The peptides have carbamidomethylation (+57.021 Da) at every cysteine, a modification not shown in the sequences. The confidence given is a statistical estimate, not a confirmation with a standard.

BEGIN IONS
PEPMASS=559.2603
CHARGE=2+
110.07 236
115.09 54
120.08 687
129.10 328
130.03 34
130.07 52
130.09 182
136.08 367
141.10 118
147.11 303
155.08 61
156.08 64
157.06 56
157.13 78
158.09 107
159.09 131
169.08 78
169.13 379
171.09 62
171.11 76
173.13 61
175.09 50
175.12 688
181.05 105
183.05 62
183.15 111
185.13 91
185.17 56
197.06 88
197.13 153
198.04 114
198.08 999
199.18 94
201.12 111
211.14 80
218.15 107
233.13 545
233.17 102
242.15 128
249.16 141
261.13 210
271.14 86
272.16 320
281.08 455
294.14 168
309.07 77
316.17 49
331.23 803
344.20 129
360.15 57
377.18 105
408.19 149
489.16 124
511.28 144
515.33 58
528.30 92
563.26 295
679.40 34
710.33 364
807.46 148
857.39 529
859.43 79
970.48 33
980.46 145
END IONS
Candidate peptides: {"M[Oxidation]LFFWSDR": "99%"}
Mods: oxidation on M1
Elemental formula: C53H72N12O13S
Precursor mass error: -0.2 ppm
Explained intensity: 35%
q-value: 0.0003
Neutral mass: 1116.506 Da
Peak identities: {"y1": 175.12, "imm(F)": 120.08, "a2": 233.13, "y6": 857.39, "y5": 710.33, "y4": 563.26, "b2": 261.13, "b2-CH4SO": 197.13, "b3": 408.19, "imm(W)": 159.09, "b3-CH4SO": 344.20, "y1-NH3": 158.09, "y3": 377.18, "y3-NH3": 360.15, "y7": 970.48}

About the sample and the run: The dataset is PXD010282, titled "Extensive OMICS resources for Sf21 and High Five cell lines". Species in the dataset: Spodoptera frugiperda and Trichoplusia ni. Experimental condition: strain: Sf21; material: cells; extract: tryptic peptides, high pH reversed-phase prefractionated; method: MaxQuant Andromeda peak list, HCD FTMS. Cleaved with trypsin. Multiply charged fragments may be listed at their singly charged m/z, since the data were charge-deconvoluted.